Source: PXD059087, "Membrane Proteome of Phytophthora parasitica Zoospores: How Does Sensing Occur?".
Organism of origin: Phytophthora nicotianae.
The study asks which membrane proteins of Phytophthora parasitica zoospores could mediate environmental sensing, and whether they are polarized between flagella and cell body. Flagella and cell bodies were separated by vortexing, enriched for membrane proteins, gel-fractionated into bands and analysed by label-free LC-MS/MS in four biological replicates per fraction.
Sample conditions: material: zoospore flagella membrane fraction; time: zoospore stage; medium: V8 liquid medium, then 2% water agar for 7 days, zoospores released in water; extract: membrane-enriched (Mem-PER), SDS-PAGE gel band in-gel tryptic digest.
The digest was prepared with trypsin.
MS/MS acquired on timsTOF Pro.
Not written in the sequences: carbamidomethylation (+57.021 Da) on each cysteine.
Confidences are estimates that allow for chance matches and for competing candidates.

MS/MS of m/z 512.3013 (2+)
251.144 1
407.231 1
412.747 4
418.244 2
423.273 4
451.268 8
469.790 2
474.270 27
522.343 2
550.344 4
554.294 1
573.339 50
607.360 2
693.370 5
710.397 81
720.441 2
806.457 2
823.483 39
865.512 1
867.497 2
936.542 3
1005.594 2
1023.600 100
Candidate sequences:
  SLLHVGLER (confidence 99%)
Modifications: none | Elemental formula: C45H78N14O13 | Precursor error: +0.7 ppm | Bonds covered: 6 of 8 | Neutral mass: 1022.588 Da
Annotation: {"a4": 423.273, "b4": 451.268, "y4": 474.270, "y5": 573.339, "b6": 607.360, "y6-NH3": 693.370, "y6": 710.397, "b7": 720.441, "y7-NH3": 806.457, "y7": 823.483, "p": 1023.600}